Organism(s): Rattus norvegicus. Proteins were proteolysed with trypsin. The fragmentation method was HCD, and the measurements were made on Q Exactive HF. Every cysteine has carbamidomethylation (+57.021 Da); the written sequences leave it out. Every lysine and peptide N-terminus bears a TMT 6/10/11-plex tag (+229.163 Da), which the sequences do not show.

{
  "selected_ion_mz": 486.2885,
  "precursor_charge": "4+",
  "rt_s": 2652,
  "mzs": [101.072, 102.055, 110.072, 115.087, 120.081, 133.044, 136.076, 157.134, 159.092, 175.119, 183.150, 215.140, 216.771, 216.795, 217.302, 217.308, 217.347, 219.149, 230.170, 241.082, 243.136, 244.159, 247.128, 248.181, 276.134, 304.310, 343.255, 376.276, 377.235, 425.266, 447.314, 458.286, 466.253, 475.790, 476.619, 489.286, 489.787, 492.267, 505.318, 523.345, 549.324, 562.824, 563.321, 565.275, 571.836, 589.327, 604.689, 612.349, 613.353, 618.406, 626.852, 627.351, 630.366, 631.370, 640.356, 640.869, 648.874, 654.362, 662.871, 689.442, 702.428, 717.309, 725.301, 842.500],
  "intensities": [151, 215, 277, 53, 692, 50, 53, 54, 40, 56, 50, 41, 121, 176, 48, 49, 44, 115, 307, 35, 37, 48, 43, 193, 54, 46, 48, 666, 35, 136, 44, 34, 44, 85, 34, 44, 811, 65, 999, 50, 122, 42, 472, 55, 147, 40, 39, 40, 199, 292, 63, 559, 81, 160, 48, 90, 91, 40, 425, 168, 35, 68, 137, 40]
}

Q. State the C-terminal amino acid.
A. It is lysine (K).

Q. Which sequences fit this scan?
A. FDKEFQALEK
Estimated confidence: 0.99
Runners-up: none found

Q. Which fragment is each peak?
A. Imm-Q 101.072 | Imm-E 102.055 | Imm-F 120.081 | internal-LE-CO 215.140 | intact tag 230.170 | internal-LE 243.136 | y2-H2O++ 244.159 | internal-FQ 276.134 | y1 376.276 | b1 377.235 | b3++ 425.266 | b4++ 489.787 | b2 492.267 | y2 505.318 | b5++ 563.321 | y3 618.406 | b6++ 627.351 | b7-NH3++ 654.362 | b7++ 662.871 | y4 689.442

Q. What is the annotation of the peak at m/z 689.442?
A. The annotation at m/z 689.442 is y4, which stands for the last 4 residues (ALEK), charge 1+.

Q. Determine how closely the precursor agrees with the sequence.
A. The error is +3.5 ppm, given a calculated m/z of 486.2868.

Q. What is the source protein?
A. Nucleosome assembly protein 1-like 5 (Nap1l5, Q5PPG6), residues 85 to 94 (not unique: other genes encoding it, 1).

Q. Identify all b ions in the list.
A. b1, b2, b3, b4, b5, b6 and b7.